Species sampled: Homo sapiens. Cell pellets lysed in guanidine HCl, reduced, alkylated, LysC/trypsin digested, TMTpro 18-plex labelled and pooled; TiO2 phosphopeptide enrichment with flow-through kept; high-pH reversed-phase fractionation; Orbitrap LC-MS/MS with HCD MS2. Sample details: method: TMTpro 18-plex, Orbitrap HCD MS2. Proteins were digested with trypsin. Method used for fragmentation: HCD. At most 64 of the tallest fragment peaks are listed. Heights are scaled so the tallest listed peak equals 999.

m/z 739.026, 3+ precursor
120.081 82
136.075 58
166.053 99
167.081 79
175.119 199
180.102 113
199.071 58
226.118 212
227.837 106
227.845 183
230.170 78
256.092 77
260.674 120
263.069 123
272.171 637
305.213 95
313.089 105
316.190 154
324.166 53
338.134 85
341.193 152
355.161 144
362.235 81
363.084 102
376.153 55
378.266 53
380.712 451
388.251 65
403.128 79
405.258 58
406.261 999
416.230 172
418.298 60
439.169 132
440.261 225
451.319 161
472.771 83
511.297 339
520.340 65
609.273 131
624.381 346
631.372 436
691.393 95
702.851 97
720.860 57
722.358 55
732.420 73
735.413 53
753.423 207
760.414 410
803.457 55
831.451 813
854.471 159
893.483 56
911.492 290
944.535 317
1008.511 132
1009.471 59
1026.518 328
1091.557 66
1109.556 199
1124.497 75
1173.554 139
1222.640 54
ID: (+304.21)-TPQEAIM(+15.99)DGTEIAVS(+79.97)PR
How sure: firm, 99%
PTMs: a TMTpro tag on the N-terminus, oxidation on M7 and phosphorylation on S15; Formula: C84[13C]7H153N22[15N]2O35PS; Share of listed intensity explained: 67%; Bond coverage: 12 of 16; Protein: E3 ubiquitin-protein ligase RING1 (RING1, Q06587); Residues: 24-40; Protein's organism: Homo sapiens; Neutral mass: 2214.056 Da; Order taken from the database: P2-Q3, G9-E11, A13-V14
Fragment matches:
120.081 82 unknown
136.075 58 unknown
166.053 99 unknown
167.081 79 unknown
175.119 199 y_1
180.102 113 unknown
199.071 58 unknown
226.118 212 internal-PQ
227.837 106 unknown
227.845 183 unknown
230.170 78 unknown
256.092 77 unknown
260.674 120 unknown
263.069 123 internal-M(+15.99)D
272.171 637 y_2
305.213 95 cleaved tag
313.089 105 unknown
316.190 154 unknown
324.166 53 unknown
338.134 85 unknown
341.193 152 y_3-98
355.161 144 internal-PQE
362.235 81 unknown
363.084 102 unknown
376.153 55 internal-IM(+15.99)D
378.266 53 a_1
380.712 451 unknown
388.251 65 unknown
403.128 79 unknown
405.258 58 unknown
406.261 999 b_1
416.230 172 unknown
418.298 60 unknown
439.169 132 y_3
440.261 225 y_4-98
451.319 161 unknown
472.771 83 unknown
511.297 339 y_5-98
520.340 65 unknown
609.273 131 y_5
624.381 346 y_6-98
631.372 436 b_3
691.393 95 unknown
702.851 97 unknown
720.860 57 unknown
722.358 55 y_6
732.420 73 a_4
735.413 53 unknown
753.423 207 y_7-98
760.414 410 b_4
803.457 55 a_5
831.451 813 b_5
854.471 159 y_8-98
893.483 56 unknown
911.492 290 y_9-98
944.535 317 b_6
1008.511 132 unknown
1009.471 59 y_9
1026.518 328 y_10-98
1091.557 66 unknown
1109.556 199 unknown
1124.497 75 y_10
1173.554 139 y_11-98
1222.640 54 unknown